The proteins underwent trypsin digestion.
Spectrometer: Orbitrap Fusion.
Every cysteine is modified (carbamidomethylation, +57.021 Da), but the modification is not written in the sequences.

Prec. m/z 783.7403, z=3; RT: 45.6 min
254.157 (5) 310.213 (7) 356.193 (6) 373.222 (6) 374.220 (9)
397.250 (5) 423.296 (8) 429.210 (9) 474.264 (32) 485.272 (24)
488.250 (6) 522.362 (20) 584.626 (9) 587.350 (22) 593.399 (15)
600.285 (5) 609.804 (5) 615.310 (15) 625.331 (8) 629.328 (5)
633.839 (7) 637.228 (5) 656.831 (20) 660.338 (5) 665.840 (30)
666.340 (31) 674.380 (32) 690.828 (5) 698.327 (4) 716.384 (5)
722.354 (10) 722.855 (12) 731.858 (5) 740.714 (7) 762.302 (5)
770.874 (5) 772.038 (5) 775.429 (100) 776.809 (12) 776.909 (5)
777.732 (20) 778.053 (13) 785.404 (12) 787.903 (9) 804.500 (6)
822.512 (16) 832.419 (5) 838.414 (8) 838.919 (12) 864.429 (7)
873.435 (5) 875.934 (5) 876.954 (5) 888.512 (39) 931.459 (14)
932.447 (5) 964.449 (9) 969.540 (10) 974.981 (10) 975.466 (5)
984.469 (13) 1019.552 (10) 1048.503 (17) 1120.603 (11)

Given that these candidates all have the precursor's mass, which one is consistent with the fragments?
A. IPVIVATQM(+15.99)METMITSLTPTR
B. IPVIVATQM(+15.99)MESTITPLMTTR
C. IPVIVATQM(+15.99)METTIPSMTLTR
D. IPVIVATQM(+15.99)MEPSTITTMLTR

A (IPVIVATQM(+15.99)METMITSLTPTR). Looking at matched b and y ions, we get 15 for A, 8 for B, 9 for C and 8 for D.

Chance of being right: 0.95
Ions assigned: {"310.213": "b3", "356.193": "y3-NH3", "373.222": "y3", "423.296": "b4", "474.264": "y4", "522.362": "b5", "587.350": "y5", "593.399": "b6", "625.331": "y11^2+", "674.380": "y6", "775.429": "y7", "777.732": "prec-H2O^3+", "804.500": "b8-H2O", "822.512": "b8", "888.512": "y8", "969.540": "b9", "1019.552": "y9", "1120.603": "y10"}